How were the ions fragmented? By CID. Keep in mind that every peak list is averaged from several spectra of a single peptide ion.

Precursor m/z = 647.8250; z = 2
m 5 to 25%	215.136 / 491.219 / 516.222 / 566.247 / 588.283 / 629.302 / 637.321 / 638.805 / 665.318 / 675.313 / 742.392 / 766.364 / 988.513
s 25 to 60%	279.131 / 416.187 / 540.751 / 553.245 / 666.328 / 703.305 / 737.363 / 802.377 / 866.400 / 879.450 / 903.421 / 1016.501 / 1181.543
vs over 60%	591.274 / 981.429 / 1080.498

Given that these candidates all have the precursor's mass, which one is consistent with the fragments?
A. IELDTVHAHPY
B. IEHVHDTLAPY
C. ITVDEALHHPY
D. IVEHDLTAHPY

Selected: C, ITVDEALHHPY. b and y ions with a match: 6 for A, 4 for B, 17 for C and 7 for D.

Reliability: 99%
Annotated peaks:
* 279.131 = y_2
* 416.187 = y_3
* 553.245 = y_4
* 666.328 = y_5
* 737.363 = y_6
* 866.400 = y_7
* 981.429 = y_8
* 491.219 = y_8^2
* 1080.498 = y_9
* 540.751 = y_9^2
* 1181.543 = y_10
* 591.274 = y_10^2
* 215.136 = b_2
* 629.302 = b_6
* 742.392 = b_7
* 879.450 = b_8
* 1016.501 = b_9
* 988.513 = a_9
* 638.805 = p-H2O^2